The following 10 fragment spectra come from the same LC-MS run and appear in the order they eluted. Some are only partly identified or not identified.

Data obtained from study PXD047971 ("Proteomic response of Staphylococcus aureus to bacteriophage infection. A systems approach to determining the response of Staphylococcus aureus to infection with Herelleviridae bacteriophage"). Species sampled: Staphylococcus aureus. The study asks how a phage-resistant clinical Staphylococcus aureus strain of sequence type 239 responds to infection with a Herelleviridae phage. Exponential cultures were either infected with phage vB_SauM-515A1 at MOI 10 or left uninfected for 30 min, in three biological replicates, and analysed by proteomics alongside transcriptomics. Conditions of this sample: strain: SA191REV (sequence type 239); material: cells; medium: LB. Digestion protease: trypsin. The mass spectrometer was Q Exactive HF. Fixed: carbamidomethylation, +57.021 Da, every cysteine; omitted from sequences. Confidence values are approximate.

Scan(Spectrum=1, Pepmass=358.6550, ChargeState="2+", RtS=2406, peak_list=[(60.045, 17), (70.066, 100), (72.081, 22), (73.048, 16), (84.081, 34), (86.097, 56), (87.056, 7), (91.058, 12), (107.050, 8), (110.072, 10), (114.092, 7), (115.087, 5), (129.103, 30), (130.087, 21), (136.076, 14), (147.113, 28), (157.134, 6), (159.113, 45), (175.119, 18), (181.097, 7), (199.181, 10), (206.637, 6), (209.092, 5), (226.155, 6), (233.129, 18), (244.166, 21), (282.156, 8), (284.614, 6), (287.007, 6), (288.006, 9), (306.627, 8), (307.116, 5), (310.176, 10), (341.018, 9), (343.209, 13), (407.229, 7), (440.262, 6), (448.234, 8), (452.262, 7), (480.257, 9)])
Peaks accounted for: none made
Sequence: not identified

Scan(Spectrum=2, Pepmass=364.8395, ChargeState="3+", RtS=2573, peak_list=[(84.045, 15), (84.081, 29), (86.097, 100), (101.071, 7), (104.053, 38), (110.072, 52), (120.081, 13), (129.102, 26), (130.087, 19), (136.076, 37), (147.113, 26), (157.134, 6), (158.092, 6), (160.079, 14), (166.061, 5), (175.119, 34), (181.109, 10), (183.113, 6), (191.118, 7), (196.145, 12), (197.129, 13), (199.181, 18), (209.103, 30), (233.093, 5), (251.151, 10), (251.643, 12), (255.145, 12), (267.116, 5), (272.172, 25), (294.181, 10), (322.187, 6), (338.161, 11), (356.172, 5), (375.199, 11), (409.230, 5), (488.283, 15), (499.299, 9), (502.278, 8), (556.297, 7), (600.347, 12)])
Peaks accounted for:
- 175.119: y1 +R
- 272.172: y2 +P
- 409.230: y3 +H
- 556.297: y4 +F
- 158.092: y1-NH3
- 255.145: y2-NH3
- 267.116: a2
- 84.045: Imm-Q-NH3
- 101.071: Imm-Q
- 104.053: Imm-M
- 110.072: Imm-H
- 120.081: Imm-F
- 136.076: Imm-Y
Sequence: MYNQFHPR
Estimated probability: 0.85
PTMs: none

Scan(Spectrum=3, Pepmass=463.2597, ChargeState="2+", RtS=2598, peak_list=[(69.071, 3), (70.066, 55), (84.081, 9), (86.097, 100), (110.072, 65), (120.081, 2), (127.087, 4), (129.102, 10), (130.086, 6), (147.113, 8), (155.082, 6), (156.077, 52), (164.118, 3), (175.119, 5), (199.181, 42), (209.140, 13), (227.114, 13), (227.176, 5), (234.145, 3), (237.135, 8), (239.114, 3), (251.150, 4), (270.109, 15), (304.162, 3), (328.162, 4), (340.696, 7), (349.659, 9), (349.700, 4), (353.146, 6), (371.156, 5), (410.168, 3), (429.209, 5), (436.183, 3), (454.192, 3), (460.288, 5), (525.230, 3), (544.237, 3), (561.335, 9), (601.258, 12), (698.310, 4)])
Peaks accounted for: none made
Sequence: no confident match

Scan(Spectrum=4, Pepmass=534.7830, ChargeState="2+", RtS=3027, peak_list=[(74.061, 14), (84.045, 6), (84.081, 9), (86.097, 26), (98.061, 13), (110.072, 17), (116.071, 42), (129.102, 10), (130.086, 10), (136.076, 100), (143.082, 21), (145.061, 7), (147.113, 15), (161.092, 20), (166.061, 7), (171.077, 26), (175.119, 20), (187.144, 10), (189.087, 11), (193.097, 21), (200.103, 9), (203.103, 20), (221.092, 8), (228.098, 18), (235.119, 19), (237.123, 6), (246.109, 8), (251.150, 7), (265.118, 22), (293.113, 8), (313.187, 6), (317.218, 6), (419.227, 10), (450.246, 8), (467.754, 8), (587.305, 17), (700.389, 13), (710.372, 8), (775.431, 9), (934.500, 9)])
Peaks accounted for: none made
Sequence: no peptide assigned

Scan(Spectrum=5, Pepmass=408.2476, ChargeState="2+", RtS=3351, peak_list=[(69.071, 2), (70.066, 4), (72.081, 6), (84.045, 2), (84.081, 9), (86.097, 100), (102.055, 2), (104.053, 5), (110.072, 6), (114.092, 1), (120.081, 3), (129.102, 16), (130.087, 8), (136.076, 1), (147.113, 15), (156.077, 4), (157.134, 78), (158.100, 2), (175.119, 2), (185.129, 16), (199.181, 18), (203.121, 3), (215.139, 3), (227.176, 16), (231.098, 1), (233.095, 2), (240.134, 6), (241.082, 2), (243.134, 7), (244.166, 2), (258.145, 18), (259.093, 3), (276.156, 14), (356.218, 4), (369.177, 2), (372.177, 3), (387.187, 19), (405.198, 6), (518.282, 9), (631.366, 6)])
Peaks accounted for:
- 147.113: y1 +K
- 276.156: y2 +E
- 405.198: y3 +E
- 518.282: y4 +L
- 631.366: y5 +L
- 185.129: b2 +AI
- 129.102: y1-H2O
- 130.087: y1-NH3
- 258.145: y2-H2O
- 387.187: y3-H2O
- 157.134: a2
- 199.181: int IL-CO
- 215.139: int LE-CO
- 227.176: int IL
- 231.098: int EE-CO
- 241.082: int EE-H2O
- 243.134: int LE
- 259.093: int EE
- 356.218: int LLE
- 372.177: int LEE
- 84.045: Imm-E-H2O
- 84.081: Imm-K-NH3
- 86.097: Imm-L/I
- 102.055: Imm-E
Sequence: AILLEEK
Estimated probability: 0.90
PTMs: none

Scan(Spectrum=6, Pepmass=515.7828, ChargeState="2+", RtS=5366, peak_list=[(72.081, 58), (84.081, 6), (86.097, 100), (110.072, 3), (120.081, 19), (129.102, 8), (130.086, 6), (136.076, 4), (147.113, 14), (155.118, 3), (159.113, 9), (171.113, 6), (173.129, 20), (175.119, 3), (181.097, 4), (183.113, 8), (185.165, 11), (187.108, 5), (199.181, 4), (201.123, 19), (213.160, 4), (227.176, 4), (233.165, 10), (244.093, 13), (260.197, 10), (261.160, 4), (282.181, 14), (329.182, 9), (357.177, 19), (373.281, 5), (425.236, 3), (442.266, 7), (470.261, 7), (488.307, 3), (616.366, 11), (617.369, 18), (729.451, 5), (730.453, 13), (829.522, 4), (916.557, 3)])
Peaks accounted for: none made
Sequence: no peptide assigned

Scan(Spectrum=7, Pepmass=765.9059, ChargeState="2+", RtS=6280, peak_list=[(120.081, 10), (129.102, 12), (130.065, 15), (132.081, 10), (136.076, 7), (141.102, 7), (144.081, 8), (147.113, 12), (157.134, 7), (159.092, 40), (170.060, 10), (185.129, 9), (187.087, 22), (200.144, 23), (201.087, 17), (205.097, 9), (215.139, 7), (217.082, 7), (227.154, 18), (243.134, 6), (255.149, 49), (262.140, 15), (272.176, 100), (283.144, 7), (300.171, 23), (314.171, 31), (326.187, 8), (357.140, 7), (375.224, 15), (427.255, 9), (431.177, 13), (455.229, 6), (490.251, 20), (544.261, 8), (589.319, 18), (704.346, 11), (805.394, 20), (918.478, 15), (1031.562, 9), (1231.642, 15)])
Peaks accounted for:
- 147.113: y1 +K
- 262.140: y2 +D
- 1031.562: y9
- 1231.642: y11 +AE
- 300.171: b3 +NGK
- 129.102: y1-H2O
- 283.144: b3-NH3
- 272.176: a3
- 314.171: int VVD
Sequence: NGKAEMVNLNVVDK
Estimated probability: 0.45

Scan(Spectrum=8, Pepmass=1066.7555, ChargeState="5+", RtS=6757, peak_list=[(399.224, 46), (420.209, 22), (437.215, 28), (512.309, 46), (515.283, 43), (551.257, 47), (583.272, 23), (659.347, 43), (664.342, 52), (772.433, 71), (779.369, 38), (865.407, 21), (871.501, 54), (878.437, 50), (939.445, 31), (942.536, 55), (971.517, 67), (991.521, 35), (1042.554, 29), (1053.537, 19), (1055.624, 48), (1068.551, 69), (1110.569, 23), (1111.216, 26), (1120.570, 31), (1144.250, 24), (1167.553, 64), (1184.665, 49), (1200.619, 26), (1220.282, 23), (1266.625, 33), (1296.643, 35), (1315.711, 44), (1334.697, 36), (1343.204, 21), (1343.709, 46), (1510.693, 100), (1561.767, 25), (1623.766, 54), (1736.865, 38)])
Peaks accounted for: none made
Sequence: unidentified

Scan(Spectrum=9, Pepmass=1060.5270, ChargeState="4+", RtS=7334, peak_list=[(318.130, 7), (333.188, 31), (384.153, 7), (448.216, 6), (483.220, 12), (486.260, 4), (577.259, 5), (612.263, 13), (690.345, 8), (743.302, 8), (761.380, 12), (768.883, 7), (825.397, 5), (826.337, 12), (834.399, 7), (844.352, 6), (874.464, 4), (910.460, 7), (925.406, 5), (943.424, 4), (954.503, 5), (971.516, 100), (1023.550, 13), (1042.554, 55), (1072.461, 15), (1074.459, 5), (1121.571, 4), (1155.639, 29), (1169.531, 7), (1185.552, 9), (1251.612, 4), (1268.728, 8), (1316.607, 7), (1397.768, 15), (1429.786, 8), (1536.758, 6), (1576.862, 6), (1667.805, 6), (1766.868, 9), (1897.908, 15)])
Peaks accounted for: none made
Sequence: unknown
Part of the spectrum fits: TTDVTGVVHLPEGTEMVMPGDNVEMTVELIAPIAIEDGTR, 4+, precursor 1060.02. Ions: b3 318.130, y3 333.188, y4 448.216, y5 577.259, y6 690.345, y7 761.380, y8 874.464, b9 910.460, y9 971.516, b10 1023.550, y10 1042.554, y11 1155.639, y12 1268.728, y13 1397.768, b15 1536.758, b16 1667.805, b17 1766.868, b18 1897.908

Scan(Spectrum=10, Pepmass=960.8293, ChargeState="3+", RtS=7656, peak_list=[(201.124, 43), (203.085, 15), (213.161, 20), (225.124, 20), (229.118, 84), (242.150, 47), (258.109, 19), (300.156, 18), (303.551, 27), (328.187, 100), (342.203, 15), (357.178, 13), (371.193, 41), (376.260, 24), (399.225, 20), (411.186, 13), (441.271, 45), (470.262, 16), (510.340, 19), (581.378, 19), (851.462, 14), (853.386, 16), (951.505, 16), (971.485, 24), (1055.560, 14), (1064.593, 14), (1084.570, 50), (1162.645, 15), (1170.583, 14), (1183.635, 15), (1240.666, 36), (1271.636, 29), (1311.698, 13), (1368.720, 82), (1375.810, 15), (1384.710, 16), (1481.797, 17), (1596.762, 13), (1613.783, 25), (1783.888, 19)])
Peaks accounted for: none made
Sequence: unidentified
Part of the spectrum fits: IQEVEGLEVVAVNDLTDDDMLAHLLK, 3+, precursor 960.50. Ions: b2 242.150, b3 371.193, b4 470.262, y4 510.340, y5 581.378, y9 1055.560, y10 1170.583, y11 1271.636, y12 1384.710, y14 1613.783, y16 1783.888